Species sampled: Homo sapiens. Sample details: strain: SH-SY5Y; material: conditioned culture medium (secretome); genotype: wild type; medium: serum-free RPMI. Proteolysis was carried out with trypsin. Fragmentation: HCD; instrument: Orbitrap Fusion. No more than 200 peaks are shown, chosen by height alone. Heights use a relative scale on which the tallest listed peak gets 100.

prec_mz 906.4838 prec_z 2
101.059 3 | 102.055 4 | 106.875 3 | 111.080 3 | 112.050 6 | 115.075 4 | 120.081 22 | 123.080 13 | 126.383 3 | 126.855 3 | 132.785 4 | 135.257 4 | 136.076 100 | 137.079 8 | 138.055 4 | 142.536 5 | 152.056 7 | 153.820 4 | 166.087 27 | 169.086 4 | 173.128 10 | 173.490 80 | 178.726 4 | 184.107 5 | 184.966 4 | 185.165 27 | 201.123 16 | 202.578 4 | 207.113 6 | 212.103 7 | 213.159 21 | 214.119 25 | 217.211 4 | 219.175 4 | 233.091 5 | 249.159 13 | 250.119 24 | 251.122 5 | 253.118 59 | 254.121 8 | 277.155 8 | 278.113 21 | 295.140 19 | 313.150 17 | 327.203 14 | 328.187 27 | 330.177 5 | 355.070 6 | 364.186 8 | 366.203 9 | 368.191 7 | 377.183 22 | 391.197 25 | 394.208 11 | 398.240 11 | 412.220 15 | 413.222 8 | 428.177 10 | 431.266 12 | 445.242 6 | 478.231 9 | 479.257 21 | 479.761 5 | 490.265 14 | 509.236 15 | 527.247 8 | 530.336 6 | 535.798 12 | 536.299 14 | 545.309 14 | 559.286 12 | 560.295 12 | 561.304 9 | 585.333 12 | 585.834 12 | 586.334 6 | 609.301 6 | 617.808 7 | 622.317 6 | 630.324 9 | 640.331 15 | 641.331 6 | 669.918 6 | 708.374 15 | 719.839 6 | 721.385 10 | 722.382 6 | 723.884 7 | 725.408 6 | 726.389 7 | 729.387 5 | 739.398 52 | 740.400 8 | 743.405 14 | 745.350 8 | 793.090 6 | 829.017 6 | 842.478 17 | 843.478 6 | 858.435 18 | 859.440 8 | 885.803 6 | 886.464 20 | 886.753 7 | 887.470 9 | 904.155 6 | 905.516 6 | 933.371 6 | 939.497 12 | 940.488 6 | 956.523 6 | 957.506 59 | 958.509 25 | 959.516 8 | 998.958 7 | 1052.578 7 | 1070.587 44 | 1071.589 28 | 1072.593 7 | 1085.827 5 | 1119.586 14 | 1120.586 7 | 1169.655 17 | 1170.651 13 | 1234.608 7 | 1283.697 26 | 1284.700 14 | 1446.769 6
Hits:
- VLDPNTVFALVNYISF [99%]
Mass error: +1.4 ppm; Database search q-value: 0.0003; Source protein: Alpha-1-antiproteinase (SERPINA1, P34955); Residues: 197-212; Protein's organism: Bos taurus; Order taken from the database: V1-L2, P4-T6
Matched peaks: 120.08 immonium F; 136.08 immonium Y; 137.08 immonium Y isotope; 166.09 y1; 173.13 internal TV-CO; 184.11 internal PN-CO; 185.17 a2; 201.12 internal TV; 212.10 internal PN; 213.16 b2; 214.12 internal VN; 249.16 internal YI-CO; 250.12 internal NY-CO; 251.12 internal NY-CO isotope; 253.12 y2; 254.12 y2 isotope; 277.16 internal YI; 278.11 internal NY; 295.14 internal PNT-H2O; 313.15 internal PNT; 327.20 internal LVN; 328.19 b3; 364.19 internal YIS; 366.20 y3; 377.18 internal VNY; 391.20 internal NYI; 398.24 internal ALVN; 412.22 internal PNTV; 413.22 internal PNTV isotope; 428.18 internal DPNT; 431.27 internal VFAL; 478.23 internal NYIS; 490.27 internal LVNY; 559.29 internal PNTVF; 622.32 b6-H2O; 630.32 internal PNTVFA; 640.33 b6; 641.33 b6 isotope; 721.39 b7-H2O; 739.40 b7; 740.40 b7 isotope; 886.46 b8; 887.47 b8 isotope; 939.50 b9-H2O; 940.49 b9-NH3; 957.51 b9; 958.51 b9 isotope; 959.52 b9 2nd isotope; 1052.58 b10-H2O; 1070.59 b10; 1071.59 b10 isotope; 1072.59 b10 2nd isotope; 1169.66 b11; 1170.65 b11 isotope; 1283.70 b12; 1284.70 b12 isotope; 1446.77 b13